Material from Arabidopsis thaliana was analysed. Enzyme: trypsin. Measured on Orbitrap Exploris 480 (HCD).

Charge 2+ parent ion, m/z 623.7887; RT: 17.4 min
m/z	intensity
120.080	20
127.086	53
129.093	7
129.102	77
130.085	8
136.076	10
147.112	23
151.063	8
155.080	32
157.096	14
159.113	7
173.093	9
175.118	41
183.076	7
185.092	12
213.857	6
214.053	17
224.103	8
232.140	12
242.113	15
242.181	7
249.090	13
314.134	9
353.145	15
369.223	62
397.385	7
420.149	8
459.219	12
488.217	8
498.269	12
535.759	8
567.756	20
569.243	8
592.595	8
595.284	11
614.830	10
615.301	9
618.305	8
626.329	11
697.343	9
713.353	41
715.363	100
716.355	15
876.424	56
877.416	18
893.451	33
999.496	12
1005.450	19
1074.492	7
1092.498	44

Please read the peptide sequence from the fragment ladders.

The precursor m/z of 623.7887 at charge 2+ translates to a neutral mass of 1245.563 Da.

The y series goes from the C-terminus, and its starting value is water plus a proton (19.018):
y1 175.118: +156.100 = R
y3 369.223: +194.105 = maybe P + P
y4 498.269: +129.046 = E
y5 626.329: +128.060 = Q
y6 713.353: +87.024 = S
y7 876.424: +163.071 = Y
y8 1005.450: +129.026 = E
y9 1092.498: +87.048 = S
What remains between the final y ion and the whole peptide (MH+)? 154.07 = possibly G + P (order not shown)

b series read N-terminus first; origin at a proton (1.007):
b2 155.080: +154.073 = possibly G + P (order not shown)
b3 242.113: +87.033 = S

Together the steps give {154.073}SEYSQE{194.105}R, with each open stretch written as its mass.

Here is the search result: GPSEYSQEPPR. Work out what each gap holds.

GP weighs 154.074, for the gap of 154.073.
PP weighs 194.106, for the gap of 194.105.
The peptide's calculated mass is 1245.563 Da.

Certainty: 0.99
Marked peaks: {"y3+": 369.22, "y7+": 876.42, "a2+": 127.09, "y9+": 1092.50, "y1+": 175.12, "y6+": 713.35, "b2+": 155.08, "y8+": 1005.45, "b4-H2O+": 353.15, "b3+": 242.11, "int PS-CO": 157.10, "int PS": 185.09, "y4+": 498.27, "y10++": 595.28, "y5+": 626.33, "Imm-Y": 136.08, "int PSE": 314.13, "b3-H2O+": 224.10, "y9-H2O+": 1074.49}